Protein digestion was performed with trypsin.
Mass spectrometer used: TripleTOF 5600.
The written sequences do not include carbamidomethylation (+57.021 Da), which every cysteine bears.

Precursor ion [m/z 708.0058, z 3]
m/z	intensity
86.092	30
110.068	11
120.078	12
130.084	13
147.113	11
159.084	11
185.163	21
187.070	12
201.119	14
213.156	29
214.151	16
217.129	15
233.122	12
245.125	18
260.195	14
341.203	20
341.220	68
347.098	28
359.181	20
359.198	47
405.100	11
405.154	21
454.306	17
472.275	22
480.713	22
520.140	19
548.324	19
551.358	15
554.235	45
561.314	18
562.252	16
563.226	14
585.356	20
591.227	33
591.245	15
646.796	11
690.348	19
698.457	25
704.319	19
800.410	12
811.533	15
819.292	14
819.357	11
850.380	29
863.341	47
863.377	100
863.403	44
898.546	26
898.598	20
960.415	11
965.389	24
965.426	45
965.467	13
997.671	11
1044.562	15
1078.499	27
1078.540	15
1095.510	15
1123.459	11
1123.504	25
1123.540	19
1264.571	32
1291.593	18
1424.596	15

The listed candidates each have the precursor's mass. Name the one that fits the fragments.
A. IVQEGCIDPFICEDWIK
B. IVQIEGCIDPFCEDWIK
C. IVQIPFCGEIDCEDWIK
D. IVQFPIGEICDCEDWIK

C.

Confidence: near certain, 99%
Explained peaks: 341.220: b3 | 591.227: int(PFCGE) | 1264.571: y10 | 850.380: y6 | 213.156: b2 | 1078.499: y8 | 965.389: y7 | 185.163: a2 | 520.140: int(DCED) | 690.348: y5 | 561.314: y4 | 454.306: b4 | 551.358: b5 | 1424.596: y11 | 260.195: y2 | 130.084: y1-NH3 | 120.078: Imm-F | 147.113: y1